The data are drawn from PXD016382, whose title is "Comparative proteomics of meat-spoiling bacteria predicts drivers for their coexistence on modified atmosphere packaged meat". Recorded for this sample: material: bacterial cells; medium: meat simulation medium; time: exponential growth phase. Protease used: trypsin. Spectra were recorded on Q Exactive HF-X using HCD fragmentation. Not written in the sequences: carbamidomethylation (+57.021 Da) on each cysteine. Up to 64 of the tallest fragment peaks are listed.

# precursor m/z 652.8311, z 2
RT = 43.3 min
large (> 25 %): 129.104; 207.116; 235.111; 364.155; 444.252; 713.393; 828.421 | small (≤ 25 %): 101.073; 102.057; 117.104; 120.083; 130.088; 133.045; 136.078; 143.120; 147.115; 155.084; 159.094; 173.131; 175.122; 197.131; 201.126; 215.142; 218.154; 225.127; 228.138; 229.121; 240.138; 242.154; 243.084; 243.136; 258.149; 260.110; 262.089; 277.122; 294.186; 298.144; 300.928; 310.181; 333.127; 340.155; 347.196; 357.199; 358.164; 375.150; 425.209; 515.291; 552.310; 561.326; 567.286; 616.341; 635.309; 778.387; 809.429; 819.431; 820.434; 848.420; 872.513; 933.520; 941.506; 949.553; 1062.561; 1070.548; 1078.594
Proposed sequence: SFELDPTAPAEK, 0.98
Precursor error: +13.8 ppm
Explained intensity: 69%
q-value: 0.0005
Species: Brochothrix thermosphacta
Observed mass: 1303.648 Da
Matched peaks: y1 (147.12); y3 (347.20); y4 (444.25); y5 (515.29); y6 (616.34); y7 (713.39); y7^2 (357.20); y8 (828.42); y9 (941.51); y10 (1070.55); b2 (235.11); b3 (364.16); y1-H2O (129.10); y1-NH3 (130.09); y2-H2O (258.15); a2 (207.12); int(LD-CO) (201.13); int(EL-CO) (215.14); int(EL-H2O) (225.13); int(LD) (229.12); int(APA) (240.14); int(EL) (243.14); int(FE) (277.12); int(PAE) (298.14); int(ELD-H2O) (340.16); int(ELD) (358.16); int(PTAPAE) (567.29); immonium E (102.06); immonium F (120.08)